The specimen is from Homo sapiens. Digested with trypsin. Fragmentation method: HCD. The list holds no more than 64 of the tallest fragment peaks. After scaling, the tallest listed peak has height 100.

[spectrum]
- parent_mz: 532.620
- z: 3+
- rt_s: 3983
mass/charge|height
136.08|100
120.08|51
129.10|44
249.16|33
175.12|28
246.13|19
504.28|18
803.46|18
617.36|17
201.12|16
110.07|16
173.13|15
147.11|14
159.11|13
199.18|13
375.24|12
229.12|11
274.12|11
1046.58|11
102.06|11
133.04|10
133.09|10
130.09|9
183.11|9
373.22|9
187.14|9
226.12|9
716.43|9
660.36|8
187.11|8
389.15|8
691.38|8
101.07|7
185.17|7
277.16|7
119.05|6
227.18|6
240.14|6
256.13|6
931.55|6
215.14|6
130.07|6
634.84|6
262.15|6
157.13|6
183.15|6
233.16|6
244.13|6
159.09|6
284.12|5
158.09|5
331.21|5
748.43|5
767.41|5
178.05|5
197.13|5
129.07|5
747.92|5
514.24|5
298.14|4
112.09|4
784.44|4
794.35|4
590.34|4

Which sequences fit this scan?
YLC(cam)LDKSVIELSR (99%)

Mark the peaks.
- Y immonium, 136.08
- a2, 249.16
- y1, 175.12
- y4, 504.28
- y7, 803.46
- y5, 617.36
- y3, 375.24
- y9, 1046.58
- E immonium, 102.06
- C(cam) immonium, 133.04
- y6, 716.43
- y11^2, 660.36
- internal C(cam)LD, 389.15
- b2, 277.16
- y8, 931.55
- y2, 262.15
- y4-NH3^2, 244.13
- y1-NH3, 158.09
- R-NH3 immonium, 112.09